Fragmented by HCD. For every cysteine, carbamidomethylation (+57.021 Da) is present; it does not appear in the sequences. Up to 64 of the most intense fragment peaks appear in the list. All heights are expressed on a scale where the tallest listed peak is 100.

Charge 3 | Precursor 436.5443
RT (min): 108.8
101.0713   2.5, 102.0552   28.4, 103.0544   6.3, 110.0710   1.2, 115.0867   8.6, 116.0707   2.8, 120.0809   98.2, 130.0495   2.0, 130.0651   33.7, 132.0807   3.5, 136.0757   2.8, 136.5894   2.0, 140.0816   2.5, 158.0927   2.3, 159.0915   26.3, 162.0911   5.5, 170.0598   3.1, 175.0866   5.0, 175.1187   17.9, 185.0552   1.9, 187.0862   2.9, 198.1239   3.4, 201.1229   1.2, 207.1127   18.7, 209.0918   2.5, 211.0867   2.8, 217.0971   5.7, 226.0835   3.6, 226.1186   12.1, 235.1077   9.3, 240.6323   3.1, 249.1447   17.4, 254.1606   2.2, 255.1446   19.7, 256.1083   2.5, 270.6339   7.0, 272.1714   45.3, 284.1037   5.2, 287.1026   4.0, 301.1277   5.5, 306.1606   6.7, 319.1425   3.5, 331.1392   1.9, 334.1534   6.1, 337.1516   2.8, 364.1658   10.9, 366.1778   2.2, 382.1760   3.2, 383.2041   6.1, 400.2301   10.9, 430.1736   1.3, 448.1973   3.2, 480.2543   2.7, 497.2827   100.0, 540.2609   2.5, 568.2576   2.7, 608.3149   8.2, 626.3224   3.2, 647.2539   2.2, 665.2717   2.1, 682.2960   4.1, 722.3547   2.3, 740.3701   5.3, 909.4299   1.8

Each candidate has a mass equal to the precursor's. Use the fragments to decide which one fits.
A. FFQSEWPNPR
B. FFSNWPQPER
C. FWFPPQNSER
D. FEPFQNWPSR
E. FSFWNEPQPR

Final answer: E, FSFWNEPQPR.

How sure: 0.99
Peak labels: {"101.07": "Imm-Q", "102.06": "Imm-E", "120.08": "Imm-F", "136.59": "y2++", "158.09": "y1-NH3+", "159.09": "Imm-W", "175.12": "y1+", "198.12": "int. PQ-CO", "207.11": "a2+", "217.10": "b2-H2O+", "226.12": "int. PQ", "235.11": "b2+", "240.63": "y4-NH3++", "249.14": "y4++", "254.16": "y2-H2O+", "255.14": "y2-NH3+", "272.17": "y2+", "301.13": "int. WN", "306.16": "int. FW-CO", "334.15": "int. FW", "364.17": "b3-H2O+", "382.18": "b3+", "383.20": "y3-NH3+", "400.23": "y3+", "430.17": "int. WNE", "448.20": "int. FWN", "480.25": "y4-NH3+", "497.28": "y4+", "540.26": "a4+", "568.26": "b4+", "608.31": "y5-H2O+", "626.32": "y5+", "665.27": "b5-NH3+", "682.30": "b5+", "722.35": "y6-H2O+", "740.37": "y6+"}